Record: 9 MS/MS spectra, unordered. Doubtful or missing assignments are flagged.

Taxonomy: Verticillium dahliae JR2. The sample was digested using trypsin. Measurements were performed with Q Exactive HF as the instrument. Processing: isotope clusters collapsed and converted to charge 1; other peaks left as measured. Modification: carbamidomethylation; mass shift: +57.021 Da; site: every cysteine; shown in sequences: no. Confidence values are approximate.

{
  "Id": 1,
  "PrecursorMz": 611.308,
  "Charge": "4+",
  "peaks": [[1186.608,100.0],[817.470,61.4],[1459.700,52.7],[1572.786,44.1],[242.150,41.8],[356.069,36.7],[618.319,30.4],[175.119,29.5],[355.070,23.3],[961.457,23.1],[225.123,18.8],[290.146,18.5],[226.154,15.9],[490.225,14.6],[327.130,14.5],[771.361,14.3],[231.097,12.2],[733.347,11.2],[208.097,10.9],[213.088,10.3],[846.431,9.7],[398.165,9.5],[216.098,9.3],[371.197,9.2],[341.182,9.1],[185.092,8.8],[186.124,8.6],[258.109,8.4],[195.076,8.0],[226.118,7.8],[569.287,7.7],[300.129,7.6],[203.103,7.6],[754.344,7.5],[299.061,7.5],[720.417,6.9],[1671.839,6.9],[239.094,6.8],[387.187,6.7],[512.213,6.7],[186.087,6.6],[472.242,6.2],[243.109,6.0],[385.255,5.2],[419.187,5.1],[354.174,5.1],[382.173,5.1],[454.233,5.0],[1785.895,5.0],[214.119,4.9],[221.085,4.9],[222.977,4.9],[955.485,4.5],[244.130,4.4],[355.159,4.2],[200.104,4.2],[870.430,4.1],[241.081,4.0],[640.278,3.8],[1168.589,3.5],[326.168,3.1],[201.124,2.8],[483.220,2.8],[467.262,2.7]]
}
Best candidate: LQETGGANVLGTDPKDIDKAEDR (prob. 99%)
Mods: none | Cleavages seen: 15 of 22 | Measured neutral mass: 2441.203 Da
Assigned peaks: y1 175.12 | internal DP-CO 185.09 | internal AN 186.09 | internal NV-CO 186.12 | internal ET-CO 203.10 | internal DP 213.09 | internal NV 214.12 | internal TGG 216.10 | b2-NH3 225.12 | internal PK 226.15 | internal ET 231.10 | b2 242.15 | internal GAN 243.11 | internal KD 244.13 | internal QE 258.11 | y2 290.15 | internal GGAN 300.13 | internal DPK 341.18 | internal LGTD 387.19 | y3 419.19 | b4-H2O 454.23 | b4 472.24 | y4 490.23 | y5 618.32 | y6 733.35 | b8 771.36 | y7 846.43 | b9 870.43 | y8 961.46 | y10-H2O 1168.59 | y10 1186.61 | y13 1459.70 | y14 1572.79 | y15 1671.84 | y16 1785.90

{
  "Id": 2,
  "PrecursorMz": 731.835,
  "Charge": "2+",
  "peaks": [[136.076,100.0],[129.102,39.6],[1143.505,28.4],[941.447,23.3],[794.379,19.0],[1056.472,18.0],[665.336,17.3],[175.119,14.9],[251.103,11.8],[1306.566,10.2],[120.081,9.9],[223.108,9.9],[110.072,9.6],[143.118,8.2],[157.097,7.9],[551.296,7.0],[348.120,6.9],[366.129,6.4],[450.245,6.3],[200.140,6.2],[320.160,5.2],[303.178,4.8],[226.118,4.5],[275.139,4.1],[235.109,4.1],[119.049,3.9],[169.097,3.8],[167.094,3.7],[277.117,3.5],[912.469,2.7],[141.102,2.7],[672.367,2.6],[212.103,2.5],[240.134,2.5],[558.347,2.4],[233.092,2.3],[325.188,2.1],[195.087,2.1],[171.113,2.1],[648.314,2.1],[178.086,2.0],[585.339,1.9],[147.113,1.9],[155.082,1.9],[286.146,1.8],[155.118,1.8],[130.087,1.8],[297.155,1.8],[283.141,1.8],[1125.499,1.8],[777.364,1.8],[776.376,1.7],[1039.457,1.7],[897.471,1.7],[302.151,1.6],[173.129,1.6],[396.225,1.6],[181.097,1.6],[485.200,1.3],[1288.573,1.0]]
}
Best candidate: GVYSDFENTFQR (prob. 99%)
Mods: none | Cleavages seen: 10 of 11 | Measured neutral mass: 1461.655 Da
Assigned peaks: immonium F 120.08 | a2 129.10 | immonium Y 136.08 | b2 157.10 | y1 175.12 | internal YS-CO 223.11 | internal YS-H2O 233.09 | internal YS 251.10 | internal FE 277.12 | b3-H2O 302.15 | y2 303.18 | b3 320.16 | internal YSD-H2O 348.12 | internal YSD 366.13 | y3 450.25 | y4 551.30 | y5-NH3 648.31 | y5 665.34 | y6-H2O 776.38 | y6 794.38 | y7 941.45 | y8-NH3 1039.46 | y8 1056.47 | y9-H2O 1125.50 | y9 1143.51 | y10 1306.57

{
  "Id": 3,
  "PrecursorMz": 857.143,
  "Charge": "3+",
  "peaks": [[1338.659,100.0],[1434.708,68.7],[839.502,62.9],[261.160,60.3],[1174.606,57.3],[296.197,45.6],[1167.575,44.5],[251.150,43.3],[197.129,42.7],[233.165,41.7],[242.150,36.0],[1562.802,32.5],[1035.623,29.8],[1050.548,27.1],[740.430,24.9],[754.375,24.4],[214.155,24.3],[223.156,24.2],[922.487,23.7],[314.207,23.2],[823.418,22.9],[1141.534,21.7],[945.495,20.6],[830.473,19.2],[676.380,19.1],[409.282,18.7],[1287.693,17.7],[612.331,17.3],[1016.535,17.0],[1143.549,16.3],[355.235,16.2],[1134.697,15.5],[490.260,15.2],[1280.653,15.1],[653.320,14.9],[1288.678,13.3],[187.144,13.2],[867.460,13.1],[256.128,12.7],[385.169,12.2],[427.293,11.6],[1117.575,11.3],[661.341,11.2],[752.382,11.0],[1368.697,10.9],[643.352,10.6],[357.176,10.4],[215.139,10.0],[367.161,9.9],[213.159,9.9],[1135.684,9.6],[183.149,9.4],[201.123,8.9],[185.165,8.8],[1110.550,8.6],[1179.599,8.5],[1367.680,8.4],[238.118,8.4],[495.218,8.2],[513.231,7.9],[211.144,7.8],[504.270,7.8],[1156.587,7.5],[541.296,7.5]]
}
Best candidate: HLGPTGLKVSVLSLGGWLTYGGTQK (prob. 90%)
Mods: none | Cleavages seen: 10 of 24 | Measured neutral mass: 2568.407 Da
Assigned peaks: a2 223.16 | b2 251.15 | y5 490.26 | y6 653.32 | b7 676.38 | y7 754.38 | y8 867.46 | y10 1110.55 | y11 1167.58 | y12 1280.65 | y13 1367.68 | y15-NH3 1562.80

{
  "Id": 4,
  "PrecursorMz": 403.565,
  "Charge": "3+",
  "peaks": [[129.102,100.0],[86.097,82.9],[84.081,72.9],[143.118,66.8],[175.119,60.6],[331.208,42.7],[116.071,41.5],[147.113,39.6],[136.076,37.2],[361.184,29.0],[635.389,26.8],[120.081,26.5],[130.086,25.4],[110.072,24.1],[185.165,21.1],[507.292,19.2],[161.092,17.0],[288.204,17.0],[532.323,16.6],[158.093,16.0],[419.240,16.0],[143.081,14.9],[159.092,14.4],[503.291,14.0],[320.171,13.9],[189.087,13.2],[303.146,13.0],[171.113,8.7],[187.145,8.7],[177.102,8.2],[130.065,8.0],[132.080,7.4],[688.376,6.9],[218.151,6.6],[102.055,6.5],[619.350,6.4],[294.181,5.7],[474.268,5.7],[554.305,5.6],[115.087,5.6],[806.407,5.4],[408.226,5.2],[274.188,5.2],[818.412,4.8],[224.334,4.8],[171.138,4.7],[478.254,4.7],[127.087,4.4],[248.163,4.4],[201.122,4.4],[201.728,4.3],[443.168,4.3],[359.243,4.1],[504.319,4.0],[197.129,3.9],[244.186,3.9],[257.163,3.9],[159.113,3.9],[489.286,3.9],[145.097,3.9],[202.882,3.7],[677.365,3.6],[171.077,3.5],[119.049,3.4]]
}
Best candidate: YRVLSSTAGVR (prob. 99%)
Mods: none | Cleavages seen: 8 of 10 | Measured neutral mass: 1207.673 Da
Assigned peaks: immonium L/I 86.10 | immonium Y 136.08 | y1-NH3 158.09 | y1 175.12 | b3-H2O++ 201.12 | y2-NH3 257.16 | y2 274.19 | b2-NH3 303.15 | b2 320.17 | y3 331.21 | b3 419.24 | y5 503.29 | b4 532.32 | b5 619.35 | y7 677.37 | b6-H2O 688.38

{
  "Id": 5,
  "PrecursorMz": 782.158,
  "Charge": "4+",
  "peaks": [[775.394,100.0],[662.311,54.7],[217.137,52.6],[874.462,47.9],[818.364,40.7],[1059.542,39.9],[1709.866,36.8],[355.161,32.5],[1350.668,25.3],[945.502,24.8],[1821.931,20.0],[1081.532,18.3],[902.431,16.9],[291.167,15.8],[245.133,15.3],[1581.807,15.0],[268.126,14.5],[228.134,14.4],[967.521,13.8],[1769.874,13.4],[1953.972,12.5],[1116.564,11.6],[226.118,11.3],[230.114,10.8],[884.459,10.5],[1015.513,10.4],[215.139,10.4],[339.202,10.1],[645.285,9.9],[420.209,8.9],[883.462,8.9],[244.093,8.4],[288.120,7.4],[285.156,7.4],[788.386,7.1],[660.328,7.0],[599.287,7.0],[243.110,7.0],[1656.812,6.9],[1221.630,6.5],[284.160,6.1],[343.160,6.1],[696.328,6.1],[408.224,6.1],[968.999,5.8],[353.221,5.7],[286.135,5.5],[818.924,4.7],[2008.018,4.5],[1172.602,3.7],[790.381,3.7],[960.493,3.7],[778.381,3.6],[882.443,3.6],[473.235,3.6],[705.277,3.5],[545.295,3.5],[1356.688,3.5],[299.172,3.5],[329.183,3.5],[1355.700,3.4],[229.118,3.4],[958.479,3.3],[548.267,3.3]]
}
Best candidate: MLPGAEPLKKGDEVSTTAQINAVINQESGK (prob. 90%)
Mods: none | Cleavages seen: 10 of 29 | Measured neutral mass: 3124.603 Da
Assigned peaks: a2 217.14 | internal PGA 226.12 | internal IN 228.13 | internal EV 229.12 | internal NQ 243.11 | b2 245.13 | internal NAV 285.16 | y3 291.17 | internal INA 299.17 | internal LPGA 339.20 | internal PGAE 355.16 | y4 420.21 | y5 548.27 | b6 599.29 | y6-NH3 645.29 | y6 662.31 | y7 775.39 | b16-NH3++ 818.92 | y8 874.46 | y9 945.50 | y10 1059.54 | y26-NH3++ 1355.70

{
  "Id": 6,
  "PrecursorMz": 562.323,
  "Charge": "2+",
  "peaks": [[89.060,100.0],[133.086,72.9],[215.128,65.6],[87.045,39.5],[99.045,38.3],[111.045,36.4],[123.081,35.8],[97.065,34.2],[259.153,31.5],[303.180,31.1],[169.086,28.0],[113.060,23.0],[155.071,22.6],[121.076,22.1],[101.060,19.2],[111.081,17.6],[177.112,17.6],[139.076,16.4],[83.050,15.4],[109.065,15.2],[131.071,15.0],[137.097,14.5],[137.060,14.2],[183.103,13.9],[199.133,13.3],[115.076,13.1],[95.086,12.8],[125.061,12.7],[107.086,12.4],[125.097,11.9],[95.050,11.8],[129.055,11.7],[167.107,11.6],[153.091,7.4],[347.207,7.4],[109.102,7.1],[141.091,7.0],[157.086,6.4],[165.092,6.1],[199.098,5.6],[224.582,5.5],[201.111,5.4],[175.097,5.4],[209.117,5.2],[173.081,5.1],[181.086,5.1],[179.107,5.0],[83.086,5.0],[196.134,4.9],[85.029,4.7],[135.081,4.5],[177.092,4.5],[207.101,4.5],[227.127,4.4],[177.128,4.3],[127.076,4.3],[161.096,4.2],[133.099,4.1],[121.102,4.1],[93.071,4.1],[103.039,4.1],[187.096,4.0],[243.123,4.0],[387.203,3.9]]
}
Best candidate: unknown
Measured neutral mass: 1122.631 Da

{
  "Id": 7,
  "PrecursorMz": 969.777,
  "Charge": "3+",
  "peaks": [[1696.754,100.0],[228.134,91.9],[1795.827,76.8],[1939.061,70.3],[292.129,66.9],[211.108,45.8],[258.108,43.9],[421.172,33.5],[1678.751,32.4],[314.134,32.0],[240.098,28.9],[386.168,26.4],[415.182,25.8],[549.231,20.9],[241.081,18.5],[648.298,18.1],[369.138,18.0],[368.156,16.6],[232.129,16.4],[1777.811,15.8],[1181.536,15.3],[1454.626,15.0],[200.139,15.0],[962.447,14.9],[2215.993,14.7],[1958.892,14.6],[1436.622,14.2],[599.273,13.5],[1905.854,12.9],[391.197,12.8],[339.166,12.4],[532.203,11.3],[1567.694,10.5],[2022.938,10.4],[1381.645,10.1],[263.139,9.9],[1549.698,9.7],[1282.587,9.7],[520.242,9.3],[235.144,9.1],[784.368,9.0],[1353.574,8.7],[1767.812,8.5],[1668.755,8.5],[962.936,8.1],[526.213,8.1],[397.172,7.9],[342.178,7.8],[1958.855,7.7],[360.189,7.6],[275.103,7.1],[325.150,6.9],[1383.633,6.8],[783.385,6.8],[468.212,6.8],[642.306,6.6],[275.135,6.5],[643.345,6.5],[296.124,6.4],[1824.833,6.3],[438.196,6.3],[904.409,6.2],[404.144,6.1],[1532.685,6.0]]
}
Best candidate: not identified
Measured neutral mass: 2906.309 Da

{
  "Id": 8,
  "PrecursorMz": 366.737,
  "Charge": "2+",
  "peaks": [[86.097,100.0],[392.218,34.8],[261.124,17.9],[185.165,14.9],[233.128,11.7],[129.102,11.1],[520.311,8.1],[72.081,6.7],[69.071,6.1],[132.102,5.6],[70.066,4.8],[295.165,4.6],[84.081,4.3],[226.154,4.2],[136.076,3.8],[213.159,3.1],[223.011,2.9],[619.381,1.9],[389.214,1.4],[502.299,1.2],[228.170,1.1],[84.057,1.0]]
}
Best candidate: no peptide assigned
Measured neutral mass: 731.459 Da

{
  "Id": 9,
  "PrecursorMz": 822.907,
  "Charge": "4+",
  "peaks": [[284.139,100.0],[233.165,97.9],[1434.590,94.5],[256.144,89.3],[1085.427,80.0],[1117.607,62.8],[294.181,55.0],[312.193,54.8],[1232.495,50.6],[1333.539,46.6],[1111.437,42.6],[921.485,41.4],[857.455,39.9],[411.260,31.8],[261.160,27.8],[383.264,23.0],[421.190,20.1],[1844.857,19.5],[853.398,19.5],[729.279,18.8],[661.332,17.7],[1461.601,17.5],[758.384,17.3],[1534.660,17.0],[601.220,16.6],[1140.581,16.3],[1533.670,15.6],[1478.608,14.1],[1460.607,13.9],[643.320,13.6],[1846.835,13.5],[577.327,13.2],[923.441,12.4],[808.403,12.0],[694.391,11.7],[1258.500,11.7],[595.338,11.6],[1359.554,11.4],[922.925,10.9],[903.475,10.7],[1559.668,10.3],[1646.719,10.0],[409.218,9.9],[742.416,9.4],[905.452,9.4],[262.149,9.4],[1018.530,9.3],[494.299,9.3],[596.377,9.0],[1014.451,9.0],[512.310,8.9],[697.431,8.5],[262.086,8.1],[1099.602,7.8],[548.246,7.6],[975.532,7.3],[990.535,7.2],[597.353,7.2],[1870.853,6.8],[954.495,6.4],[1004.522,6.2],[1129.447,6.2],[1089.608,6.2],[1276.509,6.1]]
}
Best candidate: unassigned
Measured neutral mass: 3287.599 Da